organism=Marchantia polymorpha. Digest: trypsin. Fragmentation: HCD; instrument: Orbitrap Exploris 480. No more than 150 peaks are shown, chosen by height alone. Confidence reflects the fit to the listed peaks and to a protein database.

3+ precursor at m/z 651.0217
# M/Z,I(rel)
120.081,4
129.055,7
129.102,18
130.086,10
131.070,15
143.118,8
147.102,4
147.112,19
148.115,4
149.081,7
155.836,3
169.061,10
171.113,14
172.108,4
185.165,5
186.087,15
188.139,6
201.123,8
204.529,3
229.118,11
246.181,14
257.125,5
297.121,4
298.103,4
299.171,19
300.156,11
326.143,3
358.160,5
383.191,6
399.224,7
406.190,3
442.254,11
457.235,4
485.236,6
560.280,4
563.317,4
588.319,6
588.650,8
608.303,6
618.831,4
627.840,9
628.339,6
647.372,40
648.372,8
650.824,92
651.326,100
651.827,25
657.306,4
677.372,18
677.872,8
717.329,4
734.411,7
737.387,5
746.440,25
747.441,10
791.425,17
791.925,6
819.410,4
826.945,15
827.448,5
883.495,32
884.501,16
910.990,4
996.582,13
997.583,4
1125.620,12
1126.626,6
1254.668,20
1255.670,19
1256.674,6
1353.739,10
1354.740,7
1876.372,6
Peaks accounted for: [(147.112, "y1"), (246.181, "y2"), (647.372, "y7"), (746.440, "y8"), (883.495, "y9"), (442.254, "y9(2+)"), (996.582, "y10"), (1125.620, "y11"), (563.317, "y11(2+)"), (1254.668, "y12"), (627.840, "y12(2+)"), (1353.739, "y13"), (677.372, "y13(2+)"), (791.425, "y15(2+)"), (826.945, "y16(2+)"), (171.113, "b2"), (299.171, "b3"), (485.236, "b5"), (129.102, "y1-18"), (130.086, "y1-17"), (618.831, "y12-18(2+)"), (143.118, "a2"), (186.087, "internal GQ"), (201.123, "internal SI"), (229.118, "internal DL"), (257.125, "internal GQA"), (300.156, "internal ADL"), (358.160, "internal VEE"), (399.224, "internal ADLV"), (148.115, "y1 isotope"), (628.339, "y12(2+) isotope"), (648.372, "y7 isotope"), (677.872, "y13(2+) isotope"), (747.441, "y8 isotope"), (791.925, "y15(2+) isotope"), (827.448, "y16(2+) isotope"), (884.501, "y9 isotope"), (997.583, "y10 isotope"), (1126.626, "y11 isotope"), (1255.670, "y12 isotope"), (1256.674, "y12 2nd isotope"), (1354.740, "y13 isotope")]
Proposed sequence: LGQADLVEEIHVGSGSIVK - firm, 99%
Elemental formula: C85H143N23O29; Theoretical neutral mass: 1950.0422 Da; Intensity explained: 58%; Bonds covered: 13 of 18; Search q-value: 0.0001; Species: Marchantia polymorpha; Residues whose order the peaks leave open: L1-G2, G13-I17